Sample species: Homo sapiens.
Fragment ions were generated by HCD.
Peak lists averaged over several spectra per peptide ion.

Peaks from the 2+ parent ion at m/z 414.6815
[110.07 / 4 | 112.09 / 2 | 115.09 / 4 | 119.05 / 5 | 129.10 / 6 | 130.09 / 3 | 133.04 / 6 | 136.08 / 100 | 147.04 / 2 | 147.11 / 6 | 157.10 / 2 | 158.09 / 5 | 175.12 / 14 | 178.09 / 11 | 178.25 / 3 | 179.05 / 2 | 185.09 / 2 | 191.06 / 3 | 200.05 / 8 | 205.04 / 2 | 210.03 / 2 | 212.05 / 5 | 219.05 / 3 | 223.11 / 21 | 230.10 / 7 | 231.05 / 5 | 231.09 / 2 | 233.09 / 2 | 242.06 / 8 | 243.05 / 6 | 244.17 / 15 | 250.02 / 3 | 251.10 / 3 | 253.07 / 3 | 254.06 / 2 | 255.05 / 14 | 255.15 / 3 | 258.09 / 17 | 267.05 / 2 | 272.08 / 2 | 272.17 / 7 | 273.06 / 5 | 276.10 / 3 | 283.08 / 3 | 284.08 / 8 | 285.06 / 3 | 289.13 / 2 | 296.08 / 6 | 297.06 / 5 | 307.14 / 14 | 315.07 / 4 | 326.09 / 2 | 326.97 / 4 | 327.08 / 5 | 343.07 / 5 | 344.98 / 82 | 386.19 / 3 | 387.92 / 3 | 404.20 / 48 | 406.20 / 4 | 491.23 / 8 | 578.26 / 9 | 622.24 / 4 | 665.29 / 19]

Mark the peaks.
147.11 = y1, 307.14 = y2, 404.20 = y3, 491.23 = y4, 578.26 = y5, 665.29 = y6, 251.10 = b2, 129.10 = y1-H2O, 130.09 = y1-NH3, 289.13 = y2-H2O, 386.19 = y3-H2O, 233.09 = b2-H2O, 223.11 = a2, 157.10 = int. SP-CO, 185.09 = int. SP, 230.10 = int. PC[+57.0215]-CO, 258.09 = int. PC[+57.0215], 133.04 = Imm-C(cam), 136.08 = Imm-Y

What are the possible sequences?
YSSSPC[+57.0215]K
Confidence in the match: almost certain, 99%

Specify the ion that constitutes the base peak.
The peak at m/z 136.08 is assigned to Imm-Y, which represents the immonium ion of tyrosine.

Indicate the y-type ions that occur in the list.
y1, y2, y3, y4, y5 and y6.

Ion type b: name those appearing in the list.
b2.